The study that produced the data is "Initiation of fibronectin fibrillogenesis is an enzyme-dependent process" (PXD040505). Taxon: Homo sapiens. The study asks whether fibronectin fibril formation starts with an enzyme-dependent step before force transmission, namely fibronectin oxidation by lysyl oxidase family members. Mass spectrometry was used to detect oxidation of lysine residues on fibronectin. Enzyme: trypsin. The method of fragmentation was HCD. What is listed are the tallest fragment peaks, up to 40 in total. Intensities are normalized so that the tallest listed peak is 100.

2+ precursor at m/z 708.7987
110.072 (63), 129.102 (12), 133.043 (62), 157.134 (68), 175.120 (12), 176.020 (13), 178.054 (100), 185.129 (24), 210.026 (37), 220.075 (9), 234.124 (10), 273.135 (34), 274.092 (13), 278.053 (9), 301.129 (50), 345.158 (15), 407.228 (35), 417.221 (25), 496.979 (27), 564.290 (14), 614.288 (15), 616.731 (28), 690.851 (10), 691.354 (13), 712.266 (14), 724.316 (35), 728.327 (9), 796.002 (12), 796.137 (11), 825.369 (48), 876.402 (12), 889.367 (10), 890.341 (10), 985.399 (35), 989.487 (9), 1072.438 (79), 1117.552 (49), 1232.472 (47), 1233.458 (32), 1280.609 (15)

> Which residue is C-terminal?
Arginine, R.

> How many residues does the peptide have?
12 residues.

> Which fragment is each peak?
immonium C(cam) 133.04, a2 157.13, y1 175.12, b2 185.13, b3 345.16, y4 417.22, y5 564.29, y10^2 616.73, y6 724.32, y7 825.37, y8 985.40, y9 1072.44, y10 1232.47

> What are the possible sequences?
AIC[+57.0215]SC[+57.0215]TC[+57.0215]FGGQR
Confidence: very strong, 99%

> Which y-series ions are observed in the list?
y1, y4, y5, y6, y7, y8, y9 and y10.

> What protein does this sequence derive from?
Fibronectin (FN1, P02751), residues 2406 to 2417.

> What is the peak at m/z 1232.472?
m/z 1232.472 represents y10, namely the last 10 residues (CSCTCFGGQR), charge 1+.

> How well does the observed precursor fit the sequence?
Against the calculated m/z of 708.7945, the error is +5.9 ppm.